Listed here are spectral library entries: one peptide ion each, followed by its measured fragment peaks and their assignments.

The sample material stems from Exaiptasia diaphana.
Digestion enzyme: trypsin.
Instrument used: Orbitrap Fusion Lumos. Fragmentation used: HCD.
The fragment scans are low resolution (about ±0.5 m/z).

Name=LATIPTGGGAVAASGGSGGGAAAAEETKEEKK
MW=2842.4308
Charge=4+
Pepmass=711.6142
mz | I | Ion
--- | --- | ---
945.52 | 999 | 
839.27 | 975 | y18 2+
882.68 | 872 | y19 2+
810.57 | 602 | y17 2+
129.20 | 591 | y1-H2O
953.72 | 516 | y21 2+
918.17 | 487 | y20 2+
380.20 | 469 | 
832.45 | 462 | b22-H2O 2+
136.19 | 439 | 
738.61 | 431 | y15 2+
268.24 | 393 | b3-H2O
815.85 | 389 | y28 3+
1044.58 | 377 | 
217.10 | 373 | 
373.22 | 359 | 
883.59 | 352 | 
703.56 | 331 | 
1162.70 | 322 | y10
286.20 | 319 | b3
840.28 | 317 | 
702.67 | 311 | 
694.37 | 309 | 
1091.68 | 286 | y9
1207.70 | 281 | 
540.37 | 268 | 
381.31 | 258 | 
611.47 | 252 | 
185.19 | 248 | b2
811.46 | 248 | 
147.08 | 247 | y1
782.14 | 242 | y16 2+
187.25 | 220 | 
676.40 | 214 | 
343.27 | 211 | 
717.47 | 208 | 
1233.64 | 208 | y11
441.24 | 207 | 
938.56 | 206 | b11
816.66 | 204 | 
946.58 | 202 | 
581.44 | 202 | 
244.21 | 199 | 
235.17 | 199 | 
479.29 | 192 | 
682.46 | 192 | 
919.30 | 192 | 
920.52 | 184 | 
1123.73 | 179 | 
681.48 | 178 | 
173.15 | 177 | 
822.54 | 177 | 
171.11 | 177 | 
954.60 | 176 | 
821.53 | 175 | b10-H2O
809.47 | 174 | 
830.31 | 172 | 
689.26 | 169 | 
584.34 | 168 | 
583.25 | 167 | 
654.51 | 167 | b7
693.29 | 167 | 
951.49 | 165 | 
243.18 | 162 | 
691.04 | 162 | 
1163.69 | 162 | y10 13C
1020.58 | 162 | y8
1092.64 | 161 | y9 13C
130.18 | 159 | 
215.15 | 158 | 
683.39 | 158 | 
199.14 | 158 | 
474.33 | 156 | 
371.32 | 153 | 
301.14 | 152 | 
186.19 | 152 | 
157.12 | 151 | a2
189.11 | 151 | 
678.79 | 150 | 
175.14 | 149 | 
908.75 | 147 | 
655.42 | 146 | 
679.63 | 144 | 
671.50 | 143 | 
143.16 | 142 | 
275.22 | 142 | y2
864.63 | 141 | 
659.25 | 141 | 
442.27 | 141 | 
680.47 | 140 | 
597.69 | 140 | 
873.73 | 140 | 
399.29 | 140 | b4
648.52 | 139 | 
823.56 | 139 | 
901.51 | 139 | 
672.34 | 139 | 
604.52 | 138 | 
353.31 | 138 | 
939.53 | 138 | b11 13C
$$$$
Conf.: very high, 99%

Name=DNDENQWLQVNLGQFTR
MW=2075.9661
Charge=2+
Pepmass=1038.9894
mz | I | Ion
--- | --- | ---
1175.65 | 999 | y10
1062.57 | 976 | y9
934.55 | 762 | y8
835.39 | 742 | y7
1063.63 | 624 | y9 13C
608.37 | 587 | y5
1176.70 | 497 | y10 13C
836.44 | 398 | y7 13C
136.05 | 392 | 
1362.79 | 359 | 
935.53 | 337 | y8 13C
1361.72 | 304 | y11
243.21 | 250 | 
609.41 | 234 | y5 13C
721.52 | 232 | y6
857.31 | 228 | 
716.24 | 227 | b6
543.28 | 223 | 
423.37 | 213 | y3
175.20 | 212 | y1
839.58 | 210 | 
1029.82 | 207 | 
428.12 | 206 | 
1316.00 | 206 | 
552.19 | 200 | 
345.25 | 195 | b3
400.23 | 195 | 
173.06 | 193 | 
474.20 | 191 | b4
1030.88 | 189 | 
1045.58 | 183 | y9-NH3
588.26 | 182 | b5
571.18 | 181 | b5-NH3
120.16 | 181 | immonium F
682.20 | 180 | 
818.57 | 178 | 
1304.53 | 177 | 
885.20 | 174 | 
568.34 | 169 | 
1158.57 | 167 | 
958.14 | 166 | 
370.18 | 164 | 
230.10 | 163 | b2
185.13 | 163 | 
438.41 | 161 | 
601.40 | 161 | 
411.15 | 161 | 
342.18 | 160 | 
324.24 | 159 | 
696.26 | 156 | 
129.18 | 156 | 
304.20 | 152 | 
902.39 | 151 | b7
699.56 | 150 | 
276.09 | 149 | y2
550.99 | 147 | 
1177.62 | 146 | 
1460.68 | 144 | 
587.27 | 144 | 
623.28 | 141 | 
245.19 | 139 | 
147.16 | 139 | 
997.44 | 138 | b8-H2O
502.24 | 137 | 
476.18 | 137 | 
625.32 | 136 | 
817.44 | 136 | y7-H2O
298.27 | 135 | 
771.34 | 135 | 
1064.59 | 134 | 
213.10 | 132 | b2-NH3
201.09 | 130 | 
706.42 | 129 | 
843.52 | 129 | 
186.05 | 129 | 
913.33 | 128 | 
878.79 | 127 | 
585.31 | 127 | 
457.24 | 127 | 
244.17 | 127 | 
998.52 | 126 | 
204.14 | 125 | 
254.20 | 123 | 
931.23 | 123 | 
246.15 | 123 | 
317.12 | 122 | a3
1092.81 | 122 | 
412.26 | 121 | 
288.13 | 121 | 
1140.55 | 120 | 
496.32 | 119 | 
1098.72 | 118 | 
1015.57 | 118 | b8
624.25 | 118 | 
1032.49 | 117 | 
943.28 | 117 | 
1051.62 | 116 | 
897.68 | 114 | 
1031.61 | 112 | 
183.20 | 112 | 
$$$$
Conf.: very high, 99%

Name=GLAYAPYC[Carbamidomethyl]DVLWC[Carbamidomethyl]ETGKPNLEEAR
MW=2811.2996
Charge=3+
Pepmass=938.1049
mz | I | Ion
--- | --- | ---
1169.34 | 999 | y19 2+
828.45 | 734 | y7
242.19 | 541 | b3
1170.31 | 450 | 
136.11 | 428 | immonium Y
171.16 | 359 | b2
536.24 | 348 | 
829.50 | 341 | y7 13C
1039.27 | 316 | y17 2+
635.32 | 279 | 
1003.56 | 267 | 
1403.73 | 255 | y12
1013.57 | 249 | y9
1148.58 | 247 | 
1049.52 | 245 | 
143.12 | 244 | a2
129.18 | 243 | 
1114.67 | 240 | y10
360.22 | 228 | 
375.21 | 228 | y3
448.27 | 226 | a5
1061.57 | 219 | 
748.43 | 218 | 
235.15 | 215 | 
1004.59 | 213 | 
607.34 | 212 | 
268.17 | 211 | 
377.21 | 208 | a4
1120.80 | 207 | y18 2+
394.24 | 205 | 
852.71 | 200 | 
1404.74 | 197 | y12 13C
120.14 | 197 | 
985.49 | 193 | 
959.60 | 190 | 
795.57 | 187 | y13 2+
702.61 | 186 | y12 2+
1243.64 | 185 | y11
1040.27 | 185 | 
921.47 | 183 | 
1204.79 | 180 | y20 2+
874.45 | 177 | 
207.13 | 175 | 
244.12 | 173 | 
251.12 | 170 | 
313.25 | 168 | 
175.12 | 168 | y1
233.12 | 167 | 
246.19 | 165 | y2
758.41 | 164 | 
934.58 | 164 | 
421.25 | 157 | 
851.80 | 156 | 
901.75 | 156 | y15 2+
431.26 | 156 | 
906.54 | 150 | 
1115.61 | 149 | y10 13C
197.12 | 144 | 
1062.58 | 143 | 
1246.82 | 143 | 
1149.63 | 142 | 
261.14 | 141 | 
1065.59 | 141 | 
449.26 | 135 | 
1064.56 | 133 | 
501.25 | 131 | 
1050.50 | 131 | 
720.41 | 131 | 
920.56 | 131 | 
935.57 | 131 | 
279.13 | 130 | 
899.45 | 130 | 
870.52 | 128 | 
686.46 | 128 | 
780.21 | 127 | 
926.34 | 126 | 
199.20 | 125 | 
378.15 | 125 | 
884.87 | 123 | 
1005.51 | 123 | 
986.48 | 121 | 
388.25 | 120 | 
405.24 | 119 | b4
314.27 | 118 | 
1084.67 | 117 | 
213.09 | 117 | 
1014.49 | 116 | y9 13C
956.58 | 115 | y8
958.84 | 113 | 
727.26 | 112 | 
613.43 | 112 | 
262.19 | 112 | 
1160.40 | 111 | 
1031.57 | 111 | 
439.20 | 110 | 
243.18 | 110 | 
572.24 | 108 | 
621.47 | 108 | 
169.10 | 106 | 
811.49 | 106 | 
$$$$
Conf.: very high, 99%

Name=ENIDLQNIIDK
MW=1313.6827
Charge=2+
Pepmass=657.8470
mz | I | Ion
--- | --- | ---
129.21 | 999 | 
244.15 | 913 | b2
136.11 | 833 | 
958.56 | 809 | y8
120.19 | 657 | 
985.49 | 640 | 
308.19 | 604 | 
226.16 | 566 | b2-H2O
130.10 | 524 | 
263.15 | 486 | 
843.53 | 483 | y7
147.17 | 482 | y1
262.19 | 479 | y2
664.34 | 464 | 
730.45 | 446 | y6
215.23 | 435 | 
870.49 | 433 | 
228.23 | 423 | 
183.18 | 409 | 
454.32 | 392 | 
159.15 | 391 | 
199.18 | 389 | 
235.15 | 382 | 
175.18 | 372 | 
584.33 | 370 | 
375.24 | 360 | y3
185.14 | 358 | 
187.18 | 357 | 
201.15 | 355 | 
640.30 | 343 | 
665.35 | 336 | 
822.48 | 332 | 
229.19 | 331 | 
571.31 | 330 | 
143.15 | 323 | 
311.25 | 322 | 
602.42 | 322 | y5
258.14 | 320 | 
986.52 | 320 | 
200.19 | 319 | 
713.34 | 317 | b6
356.18 | 314 | 
740.47 | 313 | 
378.23 | 310 | 
923.53 | 303 | 
339.18 | 300 | b3-H2O
959.60 | 299 | y8 13C
157.11 | 296 | 
373.32 | 290 | 
299.22 | 286 | 
675.42 | 285 | 
294.25 | 277 | 
567.36 | 277 | b5-H2O
197.19 | 274 | 
333.13 | 274 | 
493.48 | 268 | 
844.54 | 268 | y7 13C
488.30 | 267 | y4
173.19 | 265 | 
216.23 | 262 | 
769.44 | 262 | 
211.17 | 261 | 
227.15 | 260 | 
245.19 | 260 | 
902.47 | 259 | 
213.23 | 259 | 
452.41 | 256 | 
751.53 | 254 | 
243.18 | 249 | 
327.20 | 249 | 
1071.63 | 242 | y9
171.14 | 241 | 
443.24 | 241 | 
871.57 | 234 | 
242.21 | 234 | 
585.30 | 229 | 
1072.54 | 228 | 
357.17 | 227 | 
1085.55 | 226 | 
752.57 | 226 | 
1086.58 | 225 | 
186.12 | 224 | 
527.33 | 223 | 
472.21 | 222 | b4
425.27 | 221 | 
568.34 | 221 | 
455.28 | 220 | 
639.36 | 219 | 
329.22 | 218 | a3
343.22 | 216 | 
603.53 | 216 | 
499.41 | 214 | 
498.27 | 214 | 
813.61 | 211 | 
272.20 | 211 | 
601.43 | 209 | 
169.19 | 208 | 
385.29 | 208 | 
635.59 | 208 | 
509.58 | 208 | 
$$$$
Conf.: very high, 99%